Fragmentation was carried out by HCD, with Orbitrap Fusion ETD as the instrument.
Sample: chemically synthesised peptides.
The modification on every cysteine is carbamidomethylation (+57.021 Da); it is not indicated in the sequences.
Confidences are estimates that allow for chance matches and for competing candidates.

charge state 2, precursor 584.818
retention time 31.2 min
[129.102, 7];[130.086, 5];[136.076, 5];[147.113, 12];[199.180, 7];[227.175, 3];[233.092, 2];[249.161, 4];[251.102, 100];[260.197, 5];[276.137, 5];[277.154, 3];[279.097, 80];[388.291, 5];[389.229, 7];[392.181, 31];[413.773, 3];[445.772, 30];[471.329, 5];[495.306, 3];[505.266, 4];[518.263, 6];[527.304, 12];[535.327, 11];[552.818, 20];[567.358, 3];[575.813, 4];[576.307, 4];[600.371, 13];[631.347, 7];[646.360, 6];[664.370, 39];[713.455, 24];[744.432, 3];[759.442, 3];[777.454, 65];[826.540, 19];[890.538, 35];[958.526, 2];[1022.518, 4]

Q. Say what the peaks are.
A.
251.102: a2
279.097: b2
777.454: y6
664.370: y5
890.538: y7
392.181: b3
445.772: y7++
713.455: y6-CH4SO
552.818: p-CH4SO++
826.540: y7-CH4SO
600.371: y5-CH4SO
527.304: y8++
147.113: y1
535.327: y4
389.229: y6++
199.180: internal LL-CO
129.102: y1-H2O
518.263: internal LEM[Oxidation]K
646.360: y5-H2O
471.329: y4-CH4SO
260.197: y2
388.291: y3
136.076: imm(Y)
276.137: internal M[Oxidation]K
130.086: y1-NH3
576.307: p-NH3++
1022.518: b8
249.161: internal YL-CO
575.813: p-H2O++
505.266: b4
413.773: y7-CH4SO++
759.442: y6-H2O
495.306: y8-CH4SO++
227.175: internal LL
277.154: internal YL
958.526: b8-CH4SO

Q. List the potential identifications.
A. DYLLEM[Oxidation]KLK
Reliability: near certain, 98%

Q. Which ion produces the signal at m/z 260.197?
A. For m/z 260.197, the assignment is y2: the last 2 residues (LK), charge 1+.

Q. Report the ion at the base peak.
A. m/z 251.102 is a2: the first 2 residues (DY), charge 1+, minus CO.

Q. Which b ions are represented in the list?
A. b2, b3, b4 and b8.